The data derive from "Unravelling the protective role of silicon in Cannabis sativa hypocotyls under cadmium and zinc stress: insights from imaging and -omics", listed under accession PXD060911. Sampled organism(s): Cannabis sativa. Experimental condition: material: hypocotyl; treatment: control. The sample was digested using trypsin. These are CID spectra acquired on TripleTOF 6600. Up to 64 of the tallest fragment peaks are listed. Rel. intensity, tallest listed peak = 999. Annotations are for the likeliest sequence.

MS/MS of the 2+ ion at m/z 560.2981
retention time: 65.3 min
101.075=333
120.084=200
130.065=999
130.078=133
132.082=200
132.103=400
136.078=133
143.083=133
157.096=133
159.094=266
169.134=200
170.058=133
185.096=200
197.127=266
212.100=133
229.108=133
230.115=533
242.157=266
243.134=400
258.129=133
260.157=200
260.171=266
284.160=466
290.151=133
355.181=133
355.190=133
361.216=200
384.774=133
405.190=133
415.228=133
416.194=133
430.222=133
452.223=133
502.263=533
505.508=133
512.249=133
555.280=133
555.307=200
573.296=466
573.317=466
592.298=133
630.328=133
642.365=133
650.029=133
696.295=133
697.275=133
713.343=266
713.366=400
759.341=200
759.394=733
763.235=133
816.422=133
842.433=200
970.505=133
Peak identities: {"b7": 759.394, "b5": 502.263, "b3": 284.160, "b6": 573.296, "y1": 132.103, "y2-NH3": 243.134, "W immonium": 159.094, "b2": 185.096, "y2": 260.157, "y3": 361.216, "b8-H2O": 842.433, "a2": 157.096, "AFA internal": 290.151, "b4": 355.190, "FAW internal": 405.190, "PVAF internal": 415.228, "WTQ internal": 416.194, "b6-H2O": 555.280, "b9-H2O": 970.505}
Assignment: SPVAFAWTQL
Reliability: high
Next best: none close
Mods: none
Elemental formula: C54H78N12O14
Backbone bonds with an ion: 8 of 9
Order not fixed by the main ion series: S1-P2